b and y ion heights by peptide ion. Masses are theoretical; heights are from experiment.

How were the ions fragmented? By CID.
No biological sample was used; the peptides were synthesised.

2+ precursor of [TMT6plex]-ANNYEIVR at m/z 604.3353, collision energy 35
821.399 : 100% [b5]
934.483 : 56% [b6]
1033.552 : 46% [b7]
387.271 : 39% [y3]
907.463 : 23% [y7]
692.357 : 17% [b4]
793.420 : 17% [y6]
529.293 : 16% [b3]
175.119 : 9% [y1]
301.207 : 8% [b1]
415.250 : 7% [b2]
679.377 : 7% [y5]
516.314 : 4% [y4]
274.187 : 3% [y2]

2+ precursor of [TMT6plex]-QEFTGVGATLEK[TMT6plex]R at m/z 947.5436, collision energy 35
532.377 : 100% [y2]
1003.610 : 86% [y7]
891.477 : 69% [b6]
1362.710 : 69% [b11]
487.271 : 56% [b2]
1159.700 : 53% [y9]
792.409 : 51% [b5]
860.488 : 51% [b12++]
1260.747 : 46% [y10]
1407.816 : 46% [y11]
634.340 : 41% [b3]
735.387 : 32% [b4]
358.229 : 27% [b1]
1536.858 : 27% [y12]
1719.968 : 25% [b12]
704.411 : 24% [y11++]
1019.536 : 22% [b8]
1102.678 : 22% [y8]
774.503 : 20% [y4]
875.551 : 20% [y5]
1120.584 : 19% [b9]
768.933 : 15% [y12++]
1233.668 : 12% [b10]
661.419 : 8% [y3]
630.877 : 5% [y10++]
473.798 : 3% [y6++]
948.499 : 3% [b7]
580.353 : 2% [y9++]

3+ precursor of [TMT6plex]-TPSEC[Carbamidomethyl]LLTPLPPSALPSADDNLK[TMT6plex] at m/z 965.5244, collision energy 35
777.422 : 100% [y13++]
882.491 : 41% [y15++]
1341.729 : 37% [b10]
1088.578 : 30% [y8]
1131.592 : 26% [b8]
933.015 : 25% [y16++]
904.494 : 15% [y6]
1030.544 : 15% [b7]
544.793 : 11% [y8++]
1553.837 : 9% [y13]
1201.663 : 7% [y9]
833.457 : 5% [y5]
917.460 : 5% [b6]
376.276 : 3% [y1]
515.303 : 2% [b3]
601.335 : 2% [y9++]
718.430 : 2% [y4]
804.376 : 2% [b5]
1272.700 : 2% [y10]
1806.987 : 2% [b15]
603.403 : 1% [y3]
644.345 : 1% [b4]
991.526 : 1% [y7]
1456.785 : 1% [y12]
1763.974 : 1% [y15]

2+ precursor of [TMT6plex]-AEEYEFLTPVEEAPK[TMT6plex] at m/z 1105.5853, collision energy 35
998.572 : 100% [y7]
1212.704 : 57% [y9]
473.328 : 38% [y2]
851.398 : 30% [b5]
1111.551 : 19% [b7]
544.366 : 13% [y3]
1359.772 : 13% [y10]
559.292 : 9% [b3]
1737.842 : 9% [b13]
673.408 : 8% [y4]
722.356 : 8% [b4]
802.451 : 8% [y5]
1666.805 : 8% [b12]
376.276 : 7% [y1]
955.485 : 7% [y14++]
430.250 : 5% [b2]
1537.762 : 5% [b11]
1651.878 : 5% [y12]
901.519 : 4% [y6]
1408.720 : 4% [b10]
1488.815 : 4% [y11]
1780.921 : 2% [y13]
1909.963 : 2% [y14]
1834.895 : 1% [b14]

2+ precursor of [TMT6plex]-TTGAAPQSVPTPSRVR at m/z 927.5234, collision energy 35
631.361 : 100% [b5]
1042.573 : 70% [b9]
560.324 : 62% [b4]
840.468 : 54% [b15++]
812.474 : 46% [y7]
1679.928 : 43% [b15]
1223.686 : 38% [y11]
762.418 : 24% [y15++]
790.933 : 24% [b14++]
943.505 : 24% [b8]
856.473 : 22% [b7]
489.287 : 19% [b3]
614.373 : 19% [y5]
1240.673 : 19% [b11]
911.542 : 16% [y8]
711.894 : 14% [y14++]
998.574 : 14% [y9]
432.266 : 11% [b2]
612.346 : 11% [y11++]
1294.723 : 11% [y12]
1580.859 : 8% [b14]
331.218 : 5% [b1]
683.383 : 5% [y13++]
728.414 : 5% [b6]
1139.626 : 5% [b10]
1365.760 : 5% [y13]
1422.781 : 5% [y14]
647.865 : 3% [y12++]
715.421 : 3% [y6]
1523.829 : 3% [y15]

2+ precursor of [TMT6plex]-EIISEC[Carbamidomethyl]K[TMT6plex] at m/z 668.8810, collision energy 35
752.381 : 100% [y4]
865.465 : 82% [y5]
472.297 : 75% [b2]
978.549 : 66% [y6]
359.213 : 64% [b1]
585.381 : 63% [b3]
536.306 : 57% [y2]
801.456 : 33% [b5]
376.276 : 16% [y1]
961.486 : 12% [b6]
672.413 : 4% [b4]
376.694 : 2% [y4++]
433.236 : 2% [y5++]

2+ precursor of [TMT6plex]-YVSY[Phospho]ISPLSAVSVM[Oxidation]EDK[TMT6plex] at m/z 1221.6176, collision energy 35
935.448 : 100% [b5]
1489.754 : 84% [b11]
953.481 : 73% [y6]
1420.755 : 67% [y11]
1507.787 : 63% [y12]
492.302 : 55% [b2]
1022.480 : 55% [b6]
376.276 : 47% [y1]
1123.587 : 42% [y8]
767.381 : 30% [y4]
822.364 : 26% [b4]
1951.932 : 26% [b15]
393.234 : 25% [b1]
1052.550 : 25% [y7]
1232.617 : 23% [b8]
579.334 : 17% [b3]
1950.933 : 17% [y15]
491.303 : 15% [y2]
1620.872 : 15% [y13]
620.345 : 13% [y3]
1210.619 : 13% [y9]
866.449 : 12% [y5]
1119.532 : 9% [b7]
1390.686 : 7% [b10]
1675.855 : 7% [b13]
1323.703 : 6% [y10]
1319.649 : 4% [b9]
605.813 : 3% [y9++]
1822.890 : 3% [b14]
932.454 : 2% [y14++]
1576.786 : 2% [b12]
1863.901 : 2% [y14]
710.881 : 1% [y11++]
810.939 : 1% [y13++]
1025.505 : 1% [y16++]

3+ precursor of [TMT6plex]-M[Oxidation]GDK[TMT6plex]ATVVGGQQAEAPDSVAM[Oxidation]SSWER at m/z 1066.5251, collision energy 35
923.990 : 100% [b14++]
1280.558 : 90% [y11]
959.509 : 84% [b15++]
859.469 : 39% [b13++]
1325.161 : 39% [y23++]
1351.595 : 39% [y12]
823.950 : 29% [b12++]
1480.637 : 29% [y13]
882.377 : 19% [y7]
1551.674 : 16% [y14]
549.254 : 13% [b3]
638.870 : 13% [b8++]
664.305 : 13% [y5]
759.921 : 10% [b11++]
1068.478 : 10% [y9]
1158.599 : 10% [b19++]
1194.117 : 10% [b20++]
1267.635 : 10% [b21++]
1276.734 : 10% [b8]
1512.228 : 10% [b25++]
1921.834 : 10% [y18]
589.336 : 6% [b7++]
667.381 : 6% [b9++]
811.340 : 6% [y6]
1177.665 : 6% [b7]
1333.755 : 6% [b9]
1411.185 : 6% [y25++]
539.802 : 3% [b6++]
577.273 : 3% [y4]
640.782 : 3% [y11++]
695.892 : 3% [b10++]
961.421 : 3% [y18++]
981.446 : 3% [y8]
1183.505 : 3% [y10]
1447.707 : 3% [b24++]
1518.835 : 3% [b11]
1679.733 : 3% [y15]
1846.973 : 3% [b14]
1918.010 : 3% [b15]

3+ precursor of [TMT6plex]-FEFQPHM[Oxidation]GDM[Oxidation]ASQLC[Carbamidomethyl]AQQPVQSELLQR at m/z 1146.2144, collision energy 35
1069.600 : 100% [y9]
1184.521 : 55% [b18++]
1120.492 : 37% [b17++]
1197.659 : 22% [y10]
781.408 : 20% [b4]
1556.785 : 18% [y13]
940.929 : 16% [b14++]
1020.944 : 16% [b15++]
1396.754 : 16% [y12]
745.420 : 14% [y6]
873.479 : 12% [y7]
884.387 : 12% [b13++]
1015.520 : 12% [b6]
1056.463 : 12% [b16++]
1325.717 : 12% [y11]
667.805 : 10% [b9++]
1282.582 : 10% [b20++]
1328.617 : 8% [y23++]
1334.604 : 8% [b9]
1346.611 : 8% [b21++]
1567.733 : 8% [b25++]
1631.762 : 8% [b26++]
1669.869 : 8% [y14]
506.281 : 6% [b2]
529.346 : 6% [y4]
1052.020 : 6% [y18++]
1162.555 : 6% [b7]
1454.649 : 6% [b23++]
1511.191 : 6% [b24++]
416.262 : 4% [y3]
653.350 : 4% [b3]
658.388 : 4% [y5]
776.842 : 4% [b11++]
820.358 : 4% [b12++]
942.983 : 4% [y16++]
972.547 : 4% [y8]
1466.181 : 4% [y25++]
1639.708 : 4% [b12]
377.239 : 2% [b1]
581.781 : 2% [b7++]
899.467 : 2% [y15++]
1211.562 : 2% [y21++]
1390.127 : 2% [b22++]
1552.676 : 2% [b11]
1884.960 : 2% [y16]

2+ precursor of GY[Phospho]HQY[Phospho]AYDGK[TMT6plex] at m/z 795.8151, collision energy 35
645.789 : 100% [y8++]
433.297 : 89% [y2]
1158.333 : 66% [b8]
782.425 : 48% [y5]
711.387 : 37% [y4]
1025.454 : 34% [y6]
548.324 : 30% [y3]
880.243 : 25% [b6]
566.176 : 24% [b4]
809.206 : 22% [b5]
1043.306 : 18% [b7]
438.117 : 15% [b3]
767.304 : 15% [y9++]
376.276 : 11% [y1]
577.260 : 9% [y7++]
513.231 : 5% [y6++]
1215.354 : 5% [b9]
1153.513 : 4% [y7]
391.716 : 3% [y5++]
579.670 : 2% [b8++]
608.181 : 2% [b9++]